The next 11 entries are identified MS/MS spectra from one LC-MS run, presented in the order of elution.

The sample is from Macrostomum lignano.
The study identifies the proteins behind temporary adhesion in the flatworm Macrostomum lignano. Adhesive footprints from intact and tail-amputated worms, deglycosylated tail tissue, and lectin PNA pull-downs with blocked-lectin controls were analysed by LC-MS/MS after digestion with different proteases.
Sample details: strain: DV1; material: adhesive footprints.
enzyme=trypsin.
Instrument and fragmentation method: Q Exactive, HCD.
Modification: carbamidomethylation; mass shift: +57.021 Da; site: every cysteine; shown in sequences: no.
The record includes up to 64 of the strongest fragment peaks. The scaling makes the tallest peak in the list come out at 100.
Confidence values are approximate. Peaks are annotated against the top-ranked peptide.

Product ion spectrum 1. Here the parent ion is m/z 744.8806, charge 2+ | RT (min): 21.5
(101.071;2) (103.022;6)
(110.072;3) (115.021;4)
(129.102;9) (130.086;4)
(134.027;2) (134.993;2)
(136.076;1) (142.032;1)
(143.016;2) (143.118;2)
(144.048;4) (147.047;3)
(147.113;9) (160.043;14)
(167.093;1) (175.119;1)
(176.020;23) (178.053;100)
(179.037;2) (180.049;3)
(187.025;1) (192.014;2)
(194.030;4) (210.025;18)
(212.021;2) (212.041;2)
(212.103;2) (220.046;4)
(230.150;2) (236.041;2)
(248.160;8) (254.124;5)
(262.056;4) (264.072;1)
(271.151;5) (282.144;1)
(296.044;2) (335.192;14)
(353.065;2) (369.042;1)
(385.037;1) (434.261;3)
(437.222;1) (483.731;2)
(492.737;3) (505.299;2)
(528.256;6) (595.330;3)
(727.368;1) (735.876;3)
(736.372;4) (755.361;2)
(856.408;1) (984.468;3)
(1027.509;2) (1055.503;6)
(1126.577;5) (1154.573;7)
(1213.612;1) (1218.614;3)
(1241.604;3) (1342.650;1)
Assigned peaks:
147.113	y1 +K
248.160	y2 +T
335.192	y3 +S
434.261	y4 +V
505.299	y5 +A
1218.614	y11
271.151	b2 +NR
595.330	b5 +PNI
755.361	b6 +C
856.408	b7 +T
984.468	b8 +Q
492.737	b8 2+
1055.503	b9 +A
528.256	b9 2+
1154.573	b10 +V
1241.604	b11 +S
1342.650	b12 +T
129.102	y1-H2O
130.086	y1-NH3
230.150	y2-H2O
254.124	b2-NH3
483.731	b8-H2O 2+
727.368	a6
1027.509	a9
1126.577	a10
1213.612	a11
735.876	precursor-H2O 2+
736.372	precursor-NH3 2+
101.071	immonium Q
Candidate: NRPNICTQAVSTK [firm]
Formula: C60H105N21O21S; Order not fixed by the main ion series: N1-R2, P3-I5

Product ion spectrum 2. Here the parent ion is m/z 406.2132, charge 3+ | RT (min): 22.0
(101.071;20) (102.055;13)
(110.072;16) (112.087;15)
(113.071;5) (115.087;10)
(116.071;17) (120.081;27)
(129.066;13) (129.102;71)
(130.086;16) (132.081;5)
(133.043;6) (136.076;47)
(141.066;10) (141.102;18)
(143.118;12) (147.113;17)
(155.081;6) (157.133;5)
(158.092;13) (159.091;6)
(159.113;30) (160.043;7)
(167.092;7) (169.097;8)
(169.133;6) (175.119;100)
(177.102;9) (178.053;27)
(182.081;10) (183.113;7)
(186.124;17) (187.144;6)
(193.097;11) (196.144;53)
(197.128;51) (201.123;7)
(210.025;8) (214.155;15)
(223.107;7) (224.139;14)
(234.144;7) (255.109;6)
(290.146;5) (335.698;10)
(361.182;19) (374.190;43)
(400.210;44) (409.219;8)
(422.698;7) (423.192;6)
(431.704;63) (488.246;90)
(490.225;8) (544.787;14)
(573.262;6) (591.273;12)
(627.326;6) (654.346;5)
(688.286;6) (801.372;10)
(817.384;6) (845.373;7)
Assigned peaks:
175.119	y1 +R
290.146	y2 +D
361.182	y3 +A
490.225	y4 +E
591.273	y5 +T
374.190	y6 2+ +R
431.704	y7 2+ +D
488.246	y8 2+ +L
544.787	y9 2+ +L
158.092	y1-NH3
573.262	y5-H2O
845.373	y7-NH3
422.698	y7-H2O 2+
423.192	y7-NH3 2+
224.139	b2-H2O
101.071	a1
214.155	a2
400.210	precursor-H2O 3+
102.055	immonium E
112.087	immonium R-NH3
Candidate: QLLDRTEADR [firm]
Formula: C49H85N17O19; Order not fixed by the main ion series: none

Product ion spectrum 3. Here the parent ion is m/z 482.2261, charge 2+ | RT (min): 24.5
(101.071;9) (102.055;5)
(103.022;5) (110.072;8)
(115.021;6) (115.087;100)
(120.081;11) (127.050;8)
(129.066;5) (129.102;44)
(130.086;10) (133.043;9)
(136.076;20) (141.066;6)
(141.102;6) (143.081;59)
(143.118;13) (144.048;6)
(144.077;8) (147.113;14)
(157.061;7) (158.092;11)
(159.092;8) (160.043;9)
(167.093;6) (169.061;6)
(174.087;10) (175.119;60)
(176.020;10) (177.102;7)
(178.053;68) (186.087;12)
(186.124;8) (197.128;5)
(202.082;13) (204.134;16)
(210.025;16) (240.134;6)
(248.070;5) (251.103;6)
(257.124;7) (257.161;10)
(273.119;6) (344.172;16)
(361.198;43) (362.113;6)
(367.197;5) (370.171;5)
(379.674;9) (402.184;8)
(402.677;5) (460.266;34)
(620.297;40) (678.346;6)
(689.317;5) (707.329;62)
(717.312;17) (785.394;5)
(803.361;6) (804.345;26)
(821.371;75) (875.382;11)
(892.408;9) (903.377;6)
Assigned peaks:
175.119	y1 +R
361.198	y2 +W
460.266	y3 +V
620.297	y4 +C
707.329	y5 +S
821.371	y6 +N
892.408	y7 +A
143.081	b2 +AA
257.124	b3 +N
158.092	y1-NH3
344.172	y2-NH3
689.317	y5-H2O
803.361	y6-H2O
804.345	y6-NH3
402.184	y6-H2O 2+
402.677	y6-NH3 2+
875.382	y7-NH3
115.087	a2
174.087	NS-CO internal
186.087	AN internal
202.082	NS internal
248.070	SC internal
273.119	ANS internal
362.113	NSC internal
133.043	immonium C(cam)
159.092	immonium W
Candidate: AANSCVWR [firm]
Formula: C40H62N14O12S; Order not fixed by the main ion series: none

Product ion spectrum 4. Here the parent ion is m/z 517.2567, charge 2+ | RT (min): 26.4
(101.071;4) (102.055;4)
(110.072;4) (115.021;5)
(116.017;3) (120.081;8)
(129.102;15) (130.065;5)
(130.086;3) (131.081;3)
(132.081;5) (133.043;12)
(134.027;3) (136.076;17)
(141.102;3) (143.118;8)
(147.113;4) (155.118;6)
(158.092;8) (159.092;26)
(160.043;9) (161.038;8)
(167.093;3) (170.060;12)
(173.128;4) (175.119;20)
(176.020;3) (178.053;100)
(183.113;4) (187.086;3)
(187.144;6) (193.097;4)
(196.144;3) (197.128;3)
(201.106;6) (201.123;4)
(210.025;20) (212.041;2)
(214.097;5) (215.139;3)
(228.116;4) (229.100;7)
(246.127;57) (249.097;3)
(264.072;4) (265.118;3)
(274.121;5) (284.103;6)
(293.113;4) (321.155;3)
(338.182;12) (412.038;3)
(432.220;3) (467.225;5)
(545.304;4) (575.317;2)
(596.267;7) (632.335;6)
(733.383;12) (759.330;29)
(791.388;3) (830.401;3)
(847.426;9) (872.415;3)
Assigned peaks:
175.119	y1 +R
432.220	y3 +QE
545.304	y4 +L
632.335	y5 +S
733.383	y6 +T
847.426	y7 +N
158.092	y1-NH3
830.401	y7-NH3
284.103	b2-NH3
101.071	immonium Q
102.055	immonium E
159.092	immonium W
Candidate: WNTSLQER [firm]
Formula: C44H68N14O15; Order not fixed by the main ion series: Q6-E7

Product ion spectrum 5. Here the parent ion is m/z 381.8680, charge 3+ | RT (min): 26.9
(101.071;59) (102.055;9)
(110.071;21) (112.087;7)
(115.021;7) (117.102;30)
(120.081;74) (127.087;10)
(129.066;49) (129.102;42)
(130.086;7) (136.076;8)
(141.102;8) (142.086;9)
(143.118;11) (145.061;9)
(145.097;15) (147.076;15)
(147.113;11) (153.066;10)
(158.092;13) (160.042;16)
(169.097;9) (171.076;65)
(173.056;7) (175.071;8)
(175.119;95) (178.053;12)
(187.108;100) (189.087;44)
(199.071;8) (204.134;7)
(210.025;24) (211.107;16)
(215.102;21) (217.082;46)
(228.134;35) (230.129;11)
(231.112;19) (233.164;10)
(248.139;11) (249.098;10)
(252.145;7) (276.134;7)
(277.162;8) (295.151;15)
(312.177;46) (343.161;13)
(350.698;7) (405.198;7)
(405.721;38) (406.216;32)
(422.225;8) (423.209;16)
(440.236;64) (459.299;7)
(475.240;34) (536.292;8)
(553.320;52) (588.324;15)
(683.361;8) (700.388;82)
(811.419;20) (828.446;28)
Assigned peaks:
175.119	y1 +R
312.177	y2 +H
440.236	y3 +Q
553.320	y4 +L
277.162	y4 2+
700.388	y5 +F
350.698	y5 2+
828.446	y6 +Q
217.082	b2 +TD
158.092	y1-NH3
295.151	y2-NH3
422.225	y3-H2O
423.209	y3-NH3
536.292	y4-NH3
683.361	y5-NH3
811.419	y6-NH3
406.216	y6-NH3 2+
199.071	b2-H2O
189.087	a2
187.108	DV-CO internal
215.102	DV internal
228.134	VQ internal
248.139	QF-CO internal
276.134	QF internal
343.161	DVQ internal
101.071	immonium Q
110.071	immonium H
112.087	immonium R-NH3
120.081	immonium F
Candidate: TDVQFLQHR [firm]
Formula: C50H78N16O15; Order not fixed by the main ion series: T1-D2

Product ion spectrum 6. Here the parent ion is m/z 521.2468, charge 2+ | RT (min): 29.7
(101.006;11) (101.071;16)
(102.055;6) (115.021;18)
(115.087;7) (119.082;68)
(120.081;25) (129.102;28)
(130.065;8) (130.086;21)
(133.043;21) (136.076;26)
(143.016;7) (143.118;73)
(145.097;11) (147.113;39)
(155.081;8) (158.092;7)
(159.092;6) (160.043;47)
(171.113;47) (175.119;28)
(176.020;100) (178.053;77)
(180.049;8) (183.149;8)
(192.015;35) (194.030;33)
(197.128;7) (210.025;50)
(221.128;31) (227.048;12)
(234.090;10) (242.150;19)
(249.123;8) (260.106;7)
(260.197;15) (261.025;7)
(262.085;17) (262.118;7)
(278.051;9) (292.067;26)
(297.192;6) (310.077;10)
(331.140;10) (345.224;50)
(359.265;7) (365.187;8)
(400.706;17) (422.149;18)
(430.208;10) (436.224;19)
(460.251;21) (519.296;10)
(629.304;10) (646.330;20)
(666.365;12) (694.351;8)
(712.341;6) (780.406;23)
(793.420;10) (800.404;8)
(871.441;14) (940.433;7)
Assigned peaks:
147.113	y1 +K
260.197	y2 +I
359.265	y3 +V
519.296	y4 +C
666.365	y5 +F
780.406	y6 +N
940.433	y7 +C
262.085	b2 +TC
129.102	y1-H2O
130.086	y1-NH3
234.090	a2
120.081	immonium F
133.043	immonium C(cam)
Candidate: TCNFCVIK [good]
Formula: C44H72N12O13S2; Order not fixed by the main ion series: none

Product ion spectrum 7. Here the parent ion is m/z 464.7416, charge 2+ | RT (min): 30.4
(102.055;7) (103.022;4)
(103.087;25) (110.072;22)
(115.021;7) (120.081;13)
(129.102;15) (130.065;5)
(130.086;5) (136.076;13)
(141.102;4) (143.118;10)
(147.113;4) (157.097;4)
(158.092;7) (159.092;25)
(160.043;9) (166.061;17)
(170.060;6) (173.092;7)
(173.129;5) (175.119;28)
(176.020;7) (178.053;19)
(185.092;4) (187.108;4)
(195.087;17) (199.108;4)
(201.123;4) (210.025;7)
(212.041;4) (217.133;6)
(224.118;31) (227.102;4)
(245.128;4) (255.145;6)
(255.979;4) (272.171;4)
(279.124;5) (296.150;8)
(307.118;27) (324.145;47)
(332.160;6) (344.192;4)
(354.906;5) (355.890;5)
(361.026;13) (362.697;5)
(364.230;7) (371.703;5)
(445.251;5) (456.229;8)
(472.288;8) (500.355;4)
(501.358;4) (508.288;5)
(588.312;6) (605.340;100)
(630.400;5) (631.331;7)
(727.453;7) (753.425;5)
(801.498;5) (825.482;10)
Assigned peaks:
175.119	y1 +R
508.288	y4 +FSV
605.340	y5 +P
371.703	y6 2+ +H
324.145	b2 +WH
158.092	y1-NH3
344.192	y3-NH3
588.312	y5-NH3
362.697	y6-H2O 2+
296.150	a2
456.229	precursor-NH3 2+
187.108	SV internal
217.133	PF-CO internal
245.128	PF internal
332.160	PFS internal
110.072	immonium H
120.081	immonium F
159.092	immonium W
Candidate: WHPFSVR [firm]
Formula: C45H61N13O9; Order not fixed by the main ion series: F4-V6

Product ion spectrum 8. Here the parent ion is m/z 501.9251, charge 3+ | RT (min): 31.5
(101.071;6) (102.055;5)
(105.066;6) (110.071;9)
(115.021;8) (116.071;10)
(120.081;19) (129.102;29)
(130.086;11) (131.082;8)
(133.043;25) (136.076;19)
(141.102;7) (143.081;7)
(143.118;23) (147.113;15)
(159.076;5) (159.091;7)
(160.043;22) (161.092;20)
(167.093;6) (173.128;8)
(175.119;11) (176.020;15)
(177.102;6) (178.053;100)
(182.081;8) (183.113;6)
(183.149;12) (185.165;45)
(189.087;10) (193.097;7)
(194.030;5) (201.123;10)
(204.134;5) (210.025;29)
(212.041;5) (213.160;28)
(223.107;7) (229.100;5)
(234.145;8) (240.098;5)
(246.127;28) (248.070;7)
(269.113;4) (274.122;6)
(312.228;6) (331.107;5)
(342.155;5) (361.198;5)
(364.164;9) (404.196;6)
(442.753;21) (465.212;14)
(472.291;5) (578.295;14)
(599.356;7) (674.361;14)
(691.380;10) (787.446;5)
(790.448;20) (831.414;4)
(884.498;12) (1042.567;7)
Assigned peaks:
147.113	y1 +K
234.145	y2 +S
674.361	y6
787.446	y7 +I
884.498	y8 +P
442.753	y8 2+
1042.567	y10 +SA
189.087	b2 +TS
129.102	y1-H2O
130.086	y1-NH3
331.107	b3-H2O
161.092	a2
110.071	immonium H
120.081	immonium F
133.043	immonium C(cam)
Candidate: TSCISAPIGHFVSK [firm]
Formula: C66H106N18O20S; Order not fixed by the main ion series: T1-S2, C3-I4, S5-A6, G9-V12

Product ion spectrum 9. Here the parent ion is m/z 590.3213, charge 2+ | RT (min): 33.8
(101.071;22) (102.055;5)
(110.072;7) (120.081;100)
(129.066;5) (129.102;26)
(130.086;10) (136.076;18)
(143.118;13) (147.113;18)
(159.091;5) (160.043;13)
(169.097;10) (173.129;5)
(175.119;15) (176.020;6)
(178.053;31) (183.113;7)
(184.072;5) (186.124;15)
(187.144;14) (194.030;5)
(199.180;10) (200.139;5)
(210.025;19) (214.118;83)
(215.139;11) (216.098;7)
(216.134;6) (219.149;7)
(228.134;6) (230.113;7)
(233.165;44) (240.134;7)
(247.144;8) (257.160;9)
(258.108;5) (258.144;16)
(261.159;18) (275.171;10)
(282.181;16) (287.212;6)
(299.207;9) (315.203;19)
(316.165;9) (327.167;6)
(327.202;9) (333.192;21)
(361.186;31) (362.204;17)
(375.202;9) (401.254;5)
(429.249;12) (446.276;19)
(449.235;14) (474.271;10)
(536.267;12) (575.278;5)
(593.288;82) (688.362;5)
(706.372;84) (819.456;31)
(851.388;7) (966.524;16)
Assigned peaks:
147.113	y1 +K
275.171	y2 +Q
362.204	y3 +S
449.235	y4 +S
536.267	y5 +S
593.288	y6 +G
706.372	y7 +L
819.456	y8 +I
966.524	y9 +F
214.118	b3 +GGV
361.186	b4 +F
474.271	b5 +I
129.102	y1-H2O
130.086	y1-NH3
257.160	y2-H2O
258.144	y2-NH3
575.278	y6-H2O
688.362	y7-H2O
186.124	a3
333.192	a4
446.276	a5
216.098	SQ internal
219.149	VF-CO internal
233.165	FI-CO internal
247.144	VF internal
261.159	FI internal
101.071	immonium Q
120.081	immonium F
Candidate: GGVFILGSSSQK [firm]
Formula: C52H86N14O17; Order not fixed by the main ion series: G1-V3

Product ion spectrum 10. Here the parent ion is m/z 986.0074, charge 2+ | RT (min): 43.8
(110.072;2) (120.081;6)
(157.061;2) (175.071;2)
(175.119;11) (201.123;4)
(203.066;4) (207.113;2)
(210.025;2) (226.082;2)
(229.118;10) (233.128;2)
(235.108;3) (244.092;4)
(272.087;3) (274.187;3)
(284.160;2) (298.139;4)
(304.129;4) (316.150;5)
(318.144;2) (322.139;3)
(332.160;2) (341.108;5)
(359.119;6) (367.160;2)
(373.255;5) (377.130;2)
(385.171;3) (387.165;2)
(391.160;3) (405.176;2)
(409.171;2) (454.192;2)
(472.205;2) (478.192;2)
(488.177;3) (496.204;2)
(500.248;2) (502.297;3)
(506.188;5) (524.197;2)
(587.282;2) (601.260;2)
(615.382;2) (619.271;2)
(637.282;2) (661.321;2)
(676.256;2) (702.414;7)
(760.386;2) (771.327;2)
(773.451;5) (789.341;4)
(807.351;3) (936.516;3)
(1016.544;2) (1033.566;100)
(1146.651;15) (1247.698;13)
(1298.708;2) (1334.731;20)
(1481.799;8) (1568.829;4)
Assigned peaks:
175.119	y1 +R
274.187	y2 +V
373.255	y3 +V
502.297	y4 +E
615.382	y5 +L
702.414	y6 +S
773.451	y7 +A
936.516	y8 +Y
1033.566	y9 +P
1146.651	y10 +L
1247.698	y11 +T
1334.731	y12 +S
1481.799	y13 +F
1568.829	y14 +S
229.118	b2 +ID
316.150	b3 +S
637.282	b6 +SSF
1016.544	y9-NH3
298.139	b3-H2O
385.171	b4-H2O
472.205	b5-H2O
619.271	b6-H2O
807.351	b8-H2O
201.123	a2
157.061	SS-H2O internal
175.071	SS internal
203.066	DS internal
207.113	SF-CO internal
235.108	SF internal
304.129	SSF-H2O internal
322.139	SSF internal
332.160	PYA internal
377.130	DSSS internal
409.171	SSSF internal
661.321	PYASLE internal
120.081	immonium F
Candidate: IDSSSFSTLPYASLEVVR [firm]
Formula: C88H139N21O30; Order not fixed by the main ion series: I1-D2

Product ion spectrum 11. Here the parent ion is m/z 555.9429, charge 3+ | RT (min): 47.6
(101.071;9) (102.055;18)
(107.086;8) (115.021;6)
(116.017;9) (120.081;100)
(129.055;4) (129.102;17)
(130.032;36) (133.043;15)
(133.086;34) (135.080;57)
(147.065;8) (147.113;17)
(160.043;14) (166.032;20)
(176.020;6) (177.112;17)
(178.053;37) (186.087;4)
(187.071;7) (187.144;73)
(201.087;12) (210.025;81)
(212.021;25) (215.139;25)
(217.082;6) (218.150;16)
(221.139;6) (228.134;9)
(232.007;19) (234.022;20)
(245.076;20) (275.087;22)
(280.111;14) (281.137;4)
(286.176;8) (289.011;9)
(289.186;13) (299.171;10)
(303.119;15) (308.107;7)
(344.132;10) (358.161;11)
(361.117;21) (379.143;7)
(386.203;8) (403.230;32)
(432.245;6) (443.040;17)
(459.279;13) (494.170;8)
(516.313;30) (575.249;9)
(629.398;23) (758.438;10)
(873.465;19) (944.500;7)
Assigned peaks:
147.113	y1 +K
218.150	y2 +A
289.186	y3 +A
403.230	y4 +N
516.313	y5 +I
629.398	y6 +L
758.438	y7 +E
873.465	y8 +D
944.500	y9 +A
215.139	b2 +TI
286.176	b3 +A
575.249	b5 +EC
129.102	y1-H2O
386.203	y4-NH3
187.144	a2
299.171	INA internal
358.161	DEL internal
361.117	AEC internal
379.143	CFA internal
494.170	CFAD internal
102.055	immonium E
120.081	immonium F
133.043	immonium C(cam)
Candidate: TIAECFADELINAAK [firm]
Formula: C72H116N18O25S; Order not fixed by the main ion series: T1-I2, E4-C5